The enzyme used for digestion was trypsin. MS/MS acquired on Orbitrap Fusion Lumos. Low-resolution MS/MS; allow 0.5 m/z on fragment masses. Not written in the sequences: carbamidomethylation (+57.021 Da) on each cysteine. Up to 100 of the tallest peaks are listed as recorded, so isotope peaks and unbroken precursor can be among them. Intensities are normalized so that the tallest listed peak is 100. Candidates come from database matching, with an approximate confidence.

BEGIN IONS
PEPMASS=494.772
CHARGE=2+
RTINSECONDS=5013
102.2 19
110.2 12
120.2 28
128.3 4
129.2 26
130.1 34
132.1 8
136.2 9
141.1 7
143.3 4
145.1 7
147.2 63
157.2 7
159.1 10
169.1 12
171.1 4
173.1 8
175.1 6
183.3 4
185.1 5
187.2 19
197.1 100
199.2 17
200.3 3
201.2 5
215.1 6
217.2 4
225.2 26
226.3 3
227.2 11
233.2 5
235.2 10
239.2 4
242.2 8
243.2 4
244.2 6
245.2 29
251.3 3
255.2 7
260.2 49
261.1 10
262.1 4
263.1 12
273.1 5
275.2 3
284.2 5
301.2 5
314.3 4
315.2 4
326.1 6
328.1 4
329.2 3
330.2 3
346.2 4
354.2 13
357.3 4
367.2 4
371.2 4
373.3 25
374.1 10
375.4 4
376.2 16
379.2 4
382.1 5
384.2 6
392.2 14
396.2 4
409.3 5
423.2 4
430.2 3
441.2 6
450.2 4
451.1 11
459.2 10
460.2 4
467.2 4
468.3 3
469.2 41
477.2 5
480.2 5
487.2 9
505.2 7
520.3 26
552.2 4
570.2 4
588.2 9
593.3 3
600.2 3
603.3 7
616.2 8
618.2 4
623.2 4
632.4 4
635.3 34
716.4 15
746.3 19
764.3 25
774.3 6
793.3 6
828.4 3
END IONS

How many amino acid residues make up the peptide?
Its length is 8 residues.

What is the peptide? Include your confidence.
* [Gln->pyro-Glu]-QLEDFLIK - confident

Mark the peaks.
{"120.2": "F immonium", "129.2": "y1-H2O", "130.1": "y1-NH3", "147.2": "y1", "197.1": "a2", "225.2": "b2", "242.2": "y2-H2O", "260.2": "y2", "326.1": "a3", "354.2": "b3", "373.3": "y3", "451.1": "b4-H2O", "469.2": "b4", "520.3": "y4", "616.2": "b5", "635.3": "y5", "746.3": "y6-H2O", "764.3": "y6"}